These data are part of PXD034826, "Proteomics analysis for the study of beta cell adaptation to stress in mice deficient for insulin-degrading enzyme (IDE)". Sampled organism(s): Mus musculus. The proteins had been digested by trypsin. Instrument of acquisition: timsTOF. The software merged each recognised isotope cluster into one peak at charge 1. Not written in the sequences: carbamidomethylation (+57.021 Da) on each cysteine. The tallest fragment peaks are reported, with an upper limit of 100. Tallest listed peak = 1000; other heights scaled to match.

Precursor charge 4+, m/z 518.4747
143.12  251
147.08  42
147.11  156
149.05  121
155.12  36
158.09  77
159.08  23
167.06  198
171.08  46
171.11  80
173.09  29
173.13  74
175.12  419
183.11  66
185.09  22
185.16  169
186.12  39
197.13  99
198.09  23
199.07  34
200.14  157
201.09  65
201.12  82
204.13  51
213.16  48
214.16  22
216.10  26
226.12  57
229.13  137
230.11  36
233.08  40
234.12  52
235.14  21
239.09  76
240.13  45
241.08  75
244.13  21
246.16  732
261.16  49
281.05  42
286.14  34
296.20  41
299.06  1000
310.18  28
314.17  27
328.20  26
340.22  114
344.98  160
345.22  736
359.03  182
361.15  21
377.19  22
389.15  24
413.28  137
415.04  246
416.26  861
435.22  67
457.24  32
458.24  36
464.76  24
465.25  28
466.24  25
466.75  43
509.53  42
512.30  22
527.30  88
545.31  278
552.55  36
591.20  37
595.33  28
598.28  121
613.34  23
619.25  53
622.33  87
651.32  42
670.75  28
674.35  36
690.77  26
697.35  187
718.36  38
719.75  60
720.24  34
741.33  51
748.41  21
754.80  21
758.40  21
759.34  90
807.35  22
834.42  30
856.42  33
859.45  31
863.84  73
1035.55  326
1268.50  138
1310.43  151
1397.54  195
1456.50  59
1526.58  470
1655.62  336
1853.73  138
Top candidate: AKQEEKEEEEEEEAVAR and a calcium ion in place of two protons (+37.947 Da), position not fixed by the fragments
ID confidence: 90%
Other contenders: -
Protein's organism: Mus musculus
Peak assignments:
* 175.12 = y1
* 246.16 = y2
* 345.22 = y3
* 416.26 = y4
* 545.31 = y5
* 674.35 = y6
* 200.14 = b2
* 328.20 = b3
* 457.24 = b4
* 1268.50 = b10
* 1397.54 = b11
* 1526.58 = b12
* 509.53 = b12^3
* 1655.62 = b13
* 552.55 = b13^3
* 863.84 = b14^2
* 158.09 = y1-17
* 229.13 = y2-17
* 527.30 = y5-18
* 670.75 = y11-17^2
* 1853.73 = y15-18
* 183.11 = b2-17
* 310.18 = b3-18
* 697.35 = b6-17
* 690.77 = b11-17^2
* 754.80 = b12-18^2
* 143.12 = internal-AV-28
* 171.11 = internal-AV
* 173.09 = internal-EA-28
* 201.09 = internal-EA